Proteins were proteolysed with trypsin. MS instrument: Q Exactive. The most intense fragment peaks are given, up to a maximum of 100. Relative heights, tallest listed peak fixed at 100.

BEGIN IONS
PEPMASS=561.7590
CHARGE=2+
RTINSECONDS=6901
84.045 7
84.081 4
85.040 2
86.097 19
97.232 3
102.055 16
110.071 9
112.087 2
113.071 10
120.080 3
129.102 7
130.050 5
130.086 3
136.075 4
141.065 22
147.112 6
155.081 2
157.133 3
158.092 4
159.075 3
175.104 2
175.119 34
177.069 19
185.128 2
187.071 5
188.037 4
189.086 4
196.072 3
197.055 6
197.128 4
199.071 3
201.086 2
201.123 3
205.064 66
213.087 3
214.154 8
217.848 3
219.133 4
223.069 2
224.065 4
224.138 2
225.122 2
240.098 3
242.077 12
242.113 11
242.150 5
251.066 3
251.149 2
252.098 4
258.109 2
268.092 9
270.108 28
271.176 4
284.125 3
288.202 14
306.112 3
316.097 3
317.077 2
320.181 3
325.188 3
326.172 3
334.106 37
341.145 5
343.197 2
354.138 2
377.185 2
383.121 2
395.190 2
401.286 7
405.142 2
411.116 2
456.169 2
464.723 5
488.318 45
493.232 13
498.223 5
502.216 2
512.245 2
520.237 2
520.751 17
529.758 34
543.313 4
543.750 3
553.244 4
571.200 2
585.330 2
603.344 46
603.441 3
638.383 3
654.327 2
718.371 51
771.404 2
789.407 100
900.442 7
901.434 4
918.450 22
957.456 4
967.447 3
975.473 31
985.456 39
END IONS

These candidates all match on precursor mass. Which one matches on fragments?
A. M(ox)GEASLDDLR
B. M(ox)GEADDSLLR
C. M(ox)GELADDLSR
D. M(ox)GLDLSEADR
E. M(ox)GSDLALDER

Answer B: M(ox)GEADDSLLR. Matched b and y ion counts: 9 for A, 12 for B, 6 for C, 4 for D and 4 for E.

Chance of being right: 0.99
Fragment matches: 84.045 = imm E-H2O | 86.097 = imm L/I | 102.055 = imm E | 112.087 = imm R-NH3 | 141.065 = b2-CH4SO | 158.092 = y1-NH3 | 159.075 = int. GE-CO | 175.119 = y1 | 177.069 = a2 | 187.071 = int. GE | 201.086 = int. EA | 201.123 = int. SL | 205.064 = b2 | 240.098 = int. GEA-H2O | 258.109 = int. GEA | 270.108 = b3-CH4SO | 271.176 = y2-NH3 | 288.202 = y2 | 306.112 = a3 | 316.097 = b3-H2O | 334.106 = b3 | 341.145 = b4-CH4SO | 401.286 = y3 | 405.142 = b4 | 456.169 = b5-CH4SO | 488.318 = y4 | 529.758 = precursor-CH4SO²⁺ | 553.244 = precursor-NH3²⁺ | 571.200 = b6-CH4SO | 585.330 = y5-H2O | 603.344 = y5 | 718.371 = y6 | 771.404 = y7-H2O | 789.407 = y7 | 900.442 = y8-H2O | 918.450 = y8 | 957.456 = y9-H2O | 975.473 = y9